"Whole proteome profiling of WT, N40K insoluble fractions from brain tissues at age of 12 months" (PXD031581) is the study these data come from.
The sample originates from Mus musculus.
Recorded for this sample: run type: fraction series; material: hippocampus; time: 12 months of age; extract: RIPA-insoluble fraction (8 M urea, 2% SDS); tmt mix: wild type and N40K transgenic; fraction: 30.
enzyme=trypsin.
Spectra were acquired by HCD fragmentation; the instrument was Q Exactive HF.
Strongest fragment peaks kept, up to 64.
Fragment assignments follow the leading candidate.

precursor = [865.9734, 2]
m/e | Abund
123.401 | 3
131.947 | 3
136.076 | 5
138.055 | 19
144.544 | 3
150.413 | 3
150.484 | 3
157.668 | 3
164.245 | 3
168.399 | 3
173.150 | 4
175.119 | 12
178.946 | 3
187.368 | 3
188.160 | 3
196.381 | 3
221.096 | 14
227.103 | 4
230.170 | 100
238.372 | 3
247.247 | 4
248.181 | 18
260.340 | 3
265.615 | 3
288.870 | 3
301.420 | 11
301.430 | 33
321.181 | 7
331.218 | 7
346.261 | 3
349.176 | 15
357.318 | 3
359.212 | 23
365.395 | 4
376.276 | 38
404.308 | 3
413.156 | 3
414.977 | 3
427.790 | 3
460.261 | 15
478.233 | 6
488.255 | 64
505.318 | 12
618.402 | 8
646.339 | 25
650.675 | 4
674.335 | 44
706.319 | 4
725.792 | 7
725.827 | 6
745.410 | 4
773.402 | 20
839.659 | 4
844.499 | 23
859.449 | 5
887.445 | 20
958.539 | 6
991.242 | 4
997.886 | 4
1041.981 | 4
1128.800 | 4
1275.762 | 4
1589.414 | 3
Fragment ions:
ion	m/z
cleaved tag	230.170
b2	488.255
b3	674.335
y1	376.276
a3	646.339
y5	844.499
b1	359.212
b4	773.402
b5	887.445
a2	460.261
y2	505.318
y3	618.402
a1	331.218
y6	958.539
a5	859.449
internal PE	227.103
a4	745.410
Interpretation: [+229.1629]-EEWVNPELEK[+229.1629]
Estimated confidence: confident
Modified residues: a TMT 6/10/11-plex tag on the N-terminus and a TMT 6/10/11-plex tag on K10; Theoretical neutral mass: 1729.9292 Da; Cleavages seen: 8 of 9; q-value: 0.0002; Protein: Rab11 family-interacting protein 5 (Rab11fip5, Q6ZQ33); Residues: 967-976; Observed mass: 1729.932 Da; Residues the ladder does not order: P6-E7